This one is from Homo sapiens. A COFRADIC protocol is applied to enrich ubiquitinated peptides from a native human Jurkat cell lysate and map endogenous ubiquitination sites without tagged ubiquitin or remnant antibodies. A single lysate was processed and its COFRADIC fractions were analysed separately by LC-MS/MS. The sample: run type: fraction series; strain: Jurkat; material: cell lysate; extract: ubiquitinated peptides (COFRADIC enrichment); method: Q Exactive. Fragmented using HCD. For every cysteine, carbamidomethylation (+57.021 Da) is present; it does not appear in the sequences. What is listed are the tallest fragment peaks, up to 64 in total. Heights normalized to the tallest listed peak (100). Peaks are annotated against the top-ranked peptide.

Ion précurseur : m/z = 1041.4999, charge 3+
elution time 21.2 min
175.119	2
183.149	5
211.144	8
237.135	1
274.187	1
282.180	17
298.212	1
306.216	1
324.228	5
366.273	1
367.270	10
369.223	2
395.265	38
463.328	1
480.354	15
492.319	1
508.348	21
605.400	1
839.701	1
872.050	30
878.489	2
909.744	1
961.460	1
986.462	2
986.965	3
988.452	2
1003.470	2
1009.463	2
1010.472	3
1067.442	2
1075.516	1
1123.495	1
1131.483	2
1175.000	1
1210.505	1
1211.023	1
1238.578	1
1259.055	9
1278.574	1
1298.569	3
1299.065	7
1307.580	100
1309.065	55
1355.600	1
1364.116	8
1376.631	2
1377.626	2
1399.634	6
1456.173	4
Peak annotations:
y1 +R 175.119
y3 +PP 369.223
y27 2+ 1131.483
y28 2+ +S 1175.000
y30 2+ +PA 1259.055
y31 2+ +P 1307.580
y32 2+ +L 1364.116
y33 2+ +A 1399.634
y34 2+ +L 1456.173
y35 3+ +P 1003.470
b2 +LP 211.144
b3 +L 324.228
b4 +A 395.265
b5 +L 508.348
b6 +P 605.400
y31-H2O 2+ 1298.569
y31-NH3 2+ 1299.065
y32-NH3 2+ 1355.600
b3-H2O 306.216
a2 183.149
a4 367.270
a5 480.354
internal PLA 282.180
internal LAL 298.212
internal PLALP 492.319
Potential peptides:
1. LPLALPPASQGCSSGGGGGGGGGSSAGGSGNSRPPR with an M+1 precursor - 90%
PTMs: only the fixed ones | Formula: C125H205N45O47S | Monoisotopic mass: 3120.4755 Da | Explained intensity: 69% | Bonds covered: 10 of 35 | Residues the ladder does not order: P7-A8, Q10-R33